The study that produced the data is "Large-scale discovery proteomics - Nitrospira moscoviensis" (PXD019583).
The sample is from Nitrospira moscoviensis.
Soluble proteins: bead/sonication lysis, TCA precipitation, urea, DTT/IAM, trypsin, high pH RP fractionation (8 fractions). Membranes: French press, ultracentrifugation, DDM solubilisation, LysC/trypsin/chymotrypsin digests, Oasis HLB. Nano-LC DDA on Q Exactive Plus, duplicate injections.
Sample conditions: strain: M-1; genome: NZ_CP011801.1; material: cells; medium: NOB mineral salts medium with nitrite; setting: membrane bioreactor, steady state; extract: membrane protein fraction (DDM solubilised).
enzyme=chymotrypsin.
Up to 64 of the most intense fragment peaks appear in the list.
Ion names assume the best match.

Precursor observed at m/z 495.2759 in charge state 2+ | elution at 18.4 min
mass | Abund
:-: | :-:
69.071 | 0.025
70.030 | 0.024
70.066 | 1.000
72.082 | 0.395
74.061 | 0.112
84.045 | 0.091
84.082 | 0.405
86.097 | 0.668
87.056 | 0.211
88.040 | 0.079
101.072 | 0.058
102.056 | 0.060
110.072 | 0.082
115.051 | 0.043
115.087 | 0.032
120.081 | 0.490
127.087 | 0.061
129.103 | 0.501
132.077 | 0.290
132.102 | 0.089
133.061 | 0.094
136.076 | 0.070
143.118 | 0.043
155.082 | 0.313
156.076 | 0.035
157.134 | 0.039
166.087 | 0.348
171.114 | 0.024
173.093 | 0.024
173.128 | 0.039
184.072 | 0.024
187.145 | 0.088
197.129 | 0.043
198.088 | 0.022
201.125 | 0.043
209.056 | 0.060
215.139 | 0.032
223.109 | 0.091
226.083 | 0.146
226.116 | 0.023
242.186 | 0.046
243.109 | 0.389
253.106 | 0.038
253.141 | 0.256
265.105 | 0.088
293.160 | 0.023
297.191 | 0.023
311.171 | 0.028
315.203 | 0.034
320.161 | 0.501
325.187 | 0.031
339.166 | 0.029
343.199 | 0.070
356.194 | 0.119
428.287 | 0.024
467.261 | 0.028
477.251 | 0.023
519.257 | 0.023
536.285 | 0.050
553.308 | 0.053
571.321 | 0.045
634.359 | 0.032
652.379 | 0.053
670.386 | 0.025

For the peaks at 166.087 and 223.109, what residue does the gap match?
Gap of 57.022 observed, consistent with residue mass 57.021 for glycine (G).

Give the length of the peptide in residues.
9 residues long.

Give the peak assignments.
166.087: y_1; 223.109: y_2; 320.161: y_3; 634.359: y_6; 243.109: b_2; 356.194: b_3; 571.321: b_5; 670.386: b_6; 226.083: b_2-NH3; 339.166: b_3-NH3; 467.261: b_4-NH3; 553.308: b_5-H2O; 652.379: b_6-H2O; 87.056: a_1; 127.087: int PG-CO; 155.082: int PG; 197.129: int VP; 242.186: int IK; 297.191: int KSV-H2O; 315.203: int KSV; 428.287: int IKSV; 70.066: immonium P; 72.082: immonium V; 84.045: immonium Q-NH3; 84.082: immonium K-NH3; 86.097: immonium L/I; 101.072: immonium Q; 120.081: immonium F

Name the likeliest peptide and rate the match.
#1 NQIKSVPGF | near certain, 99%

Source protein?
Alginate export domain-containing protein (NITMOv2_4425, A0A0K2GIM6), residues 302 to 310.

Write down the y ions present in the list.
y1, y2, y3 and y6.